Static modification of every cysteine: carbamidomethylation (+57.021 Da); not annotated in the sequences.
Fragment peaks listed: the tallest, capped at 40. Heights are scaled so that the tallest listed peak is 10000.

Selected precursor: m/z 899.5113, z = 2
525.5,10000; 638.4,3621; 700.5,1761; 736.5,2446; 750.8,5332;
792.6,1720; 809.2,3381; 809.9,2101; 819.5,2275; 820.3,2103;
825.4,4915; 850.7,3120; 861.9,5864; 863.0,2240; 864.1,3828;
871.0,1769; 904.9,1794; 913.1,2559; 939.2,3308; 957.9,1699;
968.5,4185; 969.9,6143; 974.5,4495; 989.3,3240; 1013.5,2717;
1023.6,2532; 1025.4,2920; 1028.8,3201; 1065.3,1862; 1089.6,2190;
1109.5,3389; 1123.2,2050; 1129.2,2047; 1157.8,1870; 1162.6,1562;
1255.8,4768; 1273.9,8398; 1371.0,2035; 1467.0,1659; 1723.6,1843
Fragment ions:
525.5: y5
1273.9: b11
638.4: y6
1013.5: b9
1371.0: b12
871.0: y15++
700.5: b6
Call: GVVWEESIIFLPPAIK (90%)
Formula: C88H136N18O22; Precursor mass error: +0.2 ppm; Intensity explained: 24%; Stretches of unproven order: V2-E6, S7-I9, P13-K16

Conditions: The sample is from Arabidopsis thaliana. Protein cleavage by trypsin. Source instrument: LTQ Orbitrap Velos. MS2 resolution: low (0.5 m/z tolerance).